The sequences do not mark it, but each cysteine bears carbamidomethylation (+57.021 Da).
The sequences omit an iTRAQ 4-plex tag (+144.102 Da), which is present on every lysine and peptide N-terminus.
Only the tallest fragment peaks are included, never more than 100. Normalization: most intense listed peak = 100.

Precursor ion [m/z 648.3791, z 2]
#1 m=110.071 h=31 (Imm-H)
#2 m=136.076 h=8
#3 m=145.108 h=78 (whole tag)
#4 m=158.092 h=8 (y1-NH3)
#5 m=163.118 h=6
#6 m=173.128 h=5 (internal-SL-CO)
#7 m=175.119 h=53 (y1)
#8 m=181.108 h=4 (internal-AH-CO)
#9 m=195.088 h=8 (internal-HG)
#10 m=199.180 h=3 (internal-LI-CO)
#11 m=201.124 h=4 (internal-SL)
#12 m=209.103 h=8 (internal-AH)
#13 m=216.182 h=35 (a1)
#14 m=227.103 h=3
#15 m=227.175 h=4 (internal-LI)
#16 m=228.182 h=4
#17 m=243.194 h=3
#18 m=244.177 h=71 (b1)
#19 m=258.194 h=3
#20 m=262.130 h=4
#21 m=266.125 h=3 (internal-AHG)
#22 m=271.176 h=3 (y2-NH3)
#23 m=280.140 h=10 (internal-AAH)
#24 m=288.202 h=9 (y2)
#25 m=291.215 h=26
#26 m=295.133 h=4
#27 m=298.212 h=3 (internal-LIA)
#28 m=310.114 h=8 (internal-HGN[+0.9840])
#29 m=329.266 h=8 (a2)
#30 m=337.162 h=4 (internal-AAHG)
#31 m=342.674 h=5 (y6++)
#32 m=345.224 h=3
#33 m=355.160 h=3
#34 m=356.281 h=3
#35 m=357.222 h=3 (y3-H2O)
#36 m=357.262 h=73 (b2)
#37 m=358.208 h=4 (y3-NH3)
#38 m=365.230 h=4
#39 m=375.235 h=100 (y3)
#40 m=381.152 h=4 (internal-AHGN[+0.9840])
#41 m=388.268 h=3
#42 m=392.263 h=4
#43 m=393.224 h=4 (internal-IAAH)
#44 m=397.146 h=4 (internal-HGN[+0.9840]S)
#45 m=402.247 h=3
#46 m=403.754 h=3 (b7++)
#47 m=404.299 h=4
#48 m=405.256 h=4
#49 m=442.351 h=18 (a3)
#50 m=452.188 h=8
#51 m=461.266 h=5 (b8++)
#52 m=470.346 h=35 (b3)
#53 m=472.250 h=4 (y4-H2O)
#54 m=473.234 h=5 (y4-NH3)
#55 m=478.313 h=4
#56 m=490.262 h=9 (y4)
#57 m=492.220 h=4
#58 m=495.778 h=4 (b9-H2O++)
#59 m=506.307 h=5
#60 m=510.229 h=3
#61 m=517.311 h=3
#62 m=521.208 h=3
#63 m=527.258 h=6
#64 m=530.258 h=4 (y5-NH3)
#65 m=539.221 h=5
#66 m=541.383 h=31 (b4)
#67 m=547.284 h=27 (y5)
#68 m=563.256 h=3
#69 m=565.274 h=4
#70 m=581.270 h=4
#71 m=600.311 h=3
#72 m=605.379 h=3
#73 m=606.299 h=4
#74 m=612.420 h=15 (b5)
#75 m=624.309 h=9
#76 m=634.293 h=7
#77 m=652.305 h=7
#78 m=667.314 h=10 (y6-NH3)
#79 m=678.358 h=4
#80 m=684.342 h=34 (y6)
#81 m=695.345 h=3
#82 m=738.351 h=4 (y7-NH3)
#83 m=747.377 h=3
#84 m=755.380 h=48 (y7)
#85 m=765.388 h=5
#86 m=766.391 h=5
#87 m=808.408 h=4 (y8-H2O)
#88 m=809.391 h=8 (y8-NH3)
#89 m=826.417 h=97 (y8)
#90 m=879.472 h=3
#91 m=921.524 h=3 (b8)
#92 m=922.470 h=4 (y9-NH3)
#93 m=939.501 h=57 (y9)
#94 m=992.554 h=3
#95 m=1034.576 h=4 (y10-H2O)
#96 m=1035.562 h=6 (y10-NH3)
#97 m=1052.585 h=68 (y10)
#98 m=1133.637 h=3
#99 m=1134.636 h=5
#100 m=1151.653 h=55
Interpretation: VLIAAHGN[+0.9840]SLR, 0.99
PTMs: deamidation on N8; Formula: C54[13C]3H98N17[15N]O16; Precursor mass error: -3.3 ppm; Explained intensity: 80%; Backbone bonds with an ion: 10 of 10; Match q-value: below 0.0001; Neutral mass: 1294.744 Da

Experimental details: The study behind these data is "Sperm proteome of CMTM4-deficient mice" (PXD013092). The sample was obtained from Mus musculus. Conditions of this sample: material: sperm; itraq mix: Cmtm4 knockout and wild type. Proteins were cut into peptides with trypsin. MS instrument: Q Exactive.